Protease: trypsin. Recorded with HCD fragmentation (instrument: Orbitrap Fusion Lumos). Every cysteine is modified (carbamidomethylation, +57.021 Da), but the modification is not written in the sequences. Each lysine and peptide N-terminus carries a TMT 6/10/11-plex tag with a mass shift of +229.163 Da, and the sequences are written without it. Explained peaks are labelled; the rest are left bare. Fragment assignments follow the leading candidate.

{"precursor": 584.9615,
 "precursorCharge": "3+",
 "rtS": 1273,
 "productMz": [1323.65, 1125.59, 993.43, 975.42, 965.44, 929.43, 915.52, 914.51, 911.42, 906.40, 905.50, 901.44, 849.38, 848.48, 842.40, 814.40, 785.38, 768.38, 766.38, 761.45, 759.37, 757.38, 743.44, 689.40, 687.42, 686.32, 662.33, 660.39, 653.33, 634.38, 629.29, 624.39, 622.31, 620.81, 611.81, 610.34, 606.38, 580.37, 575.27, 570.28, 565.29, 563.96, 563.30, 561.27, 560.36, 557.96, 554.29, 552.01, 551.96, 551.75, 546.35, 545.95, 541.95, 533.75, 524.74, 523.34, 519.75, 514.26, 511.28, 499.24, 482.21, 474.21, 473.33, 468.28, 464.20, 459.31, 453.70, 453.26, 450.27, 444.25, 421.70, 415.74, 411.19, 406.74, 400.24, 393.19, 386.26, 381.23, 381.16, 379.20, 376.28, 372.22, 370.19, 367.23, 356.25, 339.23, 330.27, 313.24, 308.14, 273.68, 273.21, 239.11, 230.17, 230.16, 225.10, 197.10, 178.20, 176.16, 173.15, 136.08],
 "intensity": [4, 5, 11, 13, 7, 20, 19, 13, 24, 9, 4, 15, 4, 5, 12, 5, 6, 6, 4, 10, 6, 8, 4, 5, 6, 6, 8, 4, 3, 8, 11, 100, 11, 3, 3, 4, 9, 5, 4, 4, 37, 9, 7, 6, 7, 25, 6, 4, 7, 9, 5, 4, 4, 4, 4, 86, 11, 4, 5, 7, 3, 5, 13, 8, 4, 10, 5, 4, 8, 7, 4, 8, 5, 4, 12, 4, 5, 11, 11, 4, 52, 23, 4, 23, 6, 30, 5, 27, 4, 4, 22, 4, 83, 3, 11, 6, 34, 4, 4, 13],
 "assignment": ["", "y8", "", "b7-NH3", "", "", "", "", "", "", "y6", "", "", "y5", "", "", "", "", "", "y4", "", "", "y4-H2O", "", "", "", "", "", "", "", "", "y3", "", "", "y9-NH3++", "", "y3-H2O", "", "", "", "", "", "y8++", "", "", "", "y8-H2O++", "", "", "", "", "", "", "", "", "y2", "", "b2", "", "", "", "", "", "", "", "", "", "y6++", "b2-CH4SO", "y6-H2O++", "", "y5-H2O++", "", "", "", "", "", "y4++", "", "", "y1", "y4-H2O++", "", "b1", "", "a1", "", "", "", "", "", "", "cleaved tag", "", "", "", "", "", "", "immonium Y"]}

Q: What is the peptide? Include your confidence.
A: HM[Oxidation]NGYGSHTFK
ID confidence: probable
Other candidates: none in contention

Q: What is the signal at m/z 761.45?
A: The peak at m/z 761.45 is the ion y4, which here means the last 4 residues (HTFK), charge 1+.